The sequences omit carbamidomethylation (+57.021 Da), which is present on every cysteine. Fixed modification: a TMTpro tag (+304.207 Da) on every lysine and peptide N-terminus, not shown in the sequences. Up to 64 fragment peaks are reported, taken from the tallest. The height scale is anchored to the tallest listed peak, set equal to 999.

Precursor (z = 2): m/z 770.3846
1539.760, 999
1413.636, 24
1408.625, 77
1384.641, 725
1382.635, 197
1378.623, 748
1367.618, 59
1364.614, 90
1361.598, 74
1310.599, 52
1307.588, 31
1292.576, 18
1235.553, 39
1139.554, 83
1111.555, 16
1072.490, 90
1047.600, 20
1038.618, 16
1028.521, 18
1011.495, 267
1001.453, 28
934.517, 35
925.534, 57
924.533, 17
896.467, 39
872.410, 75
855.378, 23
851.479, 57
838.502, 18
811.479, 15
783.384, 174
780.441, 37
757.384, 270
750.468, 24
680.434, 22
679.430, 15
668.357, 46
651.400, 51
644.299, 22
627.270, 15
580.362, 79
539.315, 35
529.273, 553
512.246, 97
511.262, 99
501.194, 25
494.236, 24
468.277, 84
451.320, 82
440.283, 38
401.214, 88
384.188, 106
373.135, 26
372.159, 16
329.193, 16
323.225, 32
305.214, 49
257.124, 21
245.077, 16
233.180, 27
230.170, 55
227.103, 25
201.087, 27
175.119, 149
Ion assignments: 175.119 [y1 +R], 401.214 [y3 +PE], 529.273 [y4 +Q], 644.299 [y5 +D], 757.384 [y6 +L], 872.410 [y7 +D], 1001.453 [y8 +E], 1072.490 [y9 +A], 468.277 [b1 +Y], 539.315 [b2 +A], 668.357 [b3 +E], 783.384 [b4 +D], 896.467 [b5 +L], 1011.495 [b6 +D], 1139.554 [b7 +Q], 384.188 [y3-17], 511.262 [y4-18], 512.246 [y4-17], 627.270 [y5-17], 855.378 [y7-17], 440.283 [a1], 1111.555 [a7], 1539.760 [parent], 305.214 [whole tag]
ID: YAEDLDQPER
Reliability: 99%
PTMs: only the fixed ones
Monoisotopic mass: 1538.7537 Da
Explained intensity: 53%
Cleavages seen: 8 of 9
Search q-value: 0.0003
Observed mass: 1538.755 Da

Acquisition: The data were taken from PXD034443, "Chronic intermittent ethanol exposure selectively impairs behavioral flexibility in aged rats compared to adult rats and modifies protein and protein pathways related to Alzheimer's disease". The sample was sourced from Rattus norvegicus. Sample conditions: material: hippocampus; time: young adult (8 weeks old at start); tmt mix: ethanol gavage and water gavage rats; fraction: 4. Proteins were proteolysed with trypsin. Source instrument: Q Exactive HF.